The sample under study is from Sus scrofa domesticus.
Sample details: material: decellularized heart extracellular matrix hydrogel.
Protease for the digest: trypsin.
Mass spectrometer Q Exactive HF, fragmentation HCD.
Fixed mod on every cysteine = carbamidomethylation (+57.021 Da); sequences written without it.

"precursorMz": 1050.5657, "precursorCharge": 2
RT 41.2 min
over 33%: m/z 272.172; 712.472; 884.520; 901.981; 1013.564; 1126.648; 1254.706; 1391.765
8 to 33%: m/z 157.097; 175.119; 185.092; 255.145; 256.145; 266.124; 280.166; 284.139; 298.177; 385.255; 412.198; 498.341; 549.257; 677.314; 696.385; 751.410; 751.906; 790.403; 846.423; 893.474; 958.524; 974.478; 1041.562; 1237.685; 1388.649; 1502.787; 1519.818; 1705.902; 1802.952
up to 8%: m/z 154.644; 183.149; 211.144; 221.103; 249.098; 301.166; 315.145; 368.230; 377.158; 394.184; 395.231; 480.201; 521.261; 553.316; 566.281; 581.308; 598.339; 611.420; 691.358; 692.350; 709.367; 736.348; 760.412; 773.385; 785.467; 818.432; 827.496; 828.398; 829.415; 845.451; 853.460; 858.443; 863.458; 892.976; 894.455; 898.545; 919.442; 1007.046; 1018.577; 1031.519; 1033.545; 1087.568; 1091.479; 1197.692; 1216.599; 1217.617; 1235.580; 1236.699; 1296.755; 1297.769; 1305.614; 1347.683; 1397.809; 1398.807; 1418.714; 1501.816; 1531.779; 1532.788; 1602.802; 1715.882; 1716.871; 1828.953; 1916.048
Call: SPLPWQHQLEGDTLIIPR
P(correct): 99%
Other candidates: none
PTMs: none | Molecular formula: C96H150N26O27 | Bond coverage: 17 of 17 | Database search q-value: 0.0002 | Measured neutral mass: 2099.117 Da
Marked peaks:
- 175.119: y1+ +R
- 272.172: y2+ +P
- 385.255: y3+ +I
- 498.341: y4+ +I
- 611.420: y5+ +L
- 712.472: y6+ +T
- 827.496: y7+ +D
- 884.520: y8+ +G
- 1013.564: y9+ +E
- 1126.648: y10+ +L
- 1254.706: y11+ +Q
- 1391.765: y12+ +H
- 696.385: y12++
- 1519.818: y13+ +Q
- 760.412: y13++
- 1705.902: y14+ +W
- 853.460: y14++
- 1802.952: y15+ +P
- 901.981: y15++
- 1916.048: y16+ +L
- 958.524: y16++
- 1007.046: y17++ +P
- 185.092: b2+ +SP
- 298.177: b3+ +L
- 395.231: b4+ +P
- 581.308: b5+ +W
- 709.367: b6+ +Q
- 846.423: b7+ +H
- 974.478: b8+ +Q
- 1087.568: b9+ +L
- 1216.599: b10+ +E
- 1388.649: b12+ +GD
- 1602.802: b14+ +TL
- 1715.882: b15+ +I
- 858.443: b15++
- 1828.953: b16+ +I
- 255.145: y2-NH3+
- 368.230: y3-NH3+
- 1236.699: y11-H2O+
- 1237.685: y11-NH3+
- 1501.816: y13-H2O+
- 1502.787: y13-NH3+
- 751.410: y13-H2O++
- 751.906: y13-NH3++
- 892.976: y15-H2O++
- 893.474: y15-NH3++
- 280.166: b3-H2O+
- 691.358: b6-H2O+
- 736.348: b13-H2O++
- 157.097: a2+
- 553.316: a5+
- 818.432: a7+
- 1041.562: precursor-H2O++
- 183.149: PL-CO internal
- 211.144: PL internal
- 256.145: PW-CO internal
- 266.124: QH internal
- 284.139: PW internal
- 315.145: WQ internal
- 394.184: QHQ internal
- 412.198: PWQ internal
- 549.257: PWQH internal
- 677.314: PWQHQ internal
- 790.403: PWQHQL internal
- 1716.871: b15+ 13C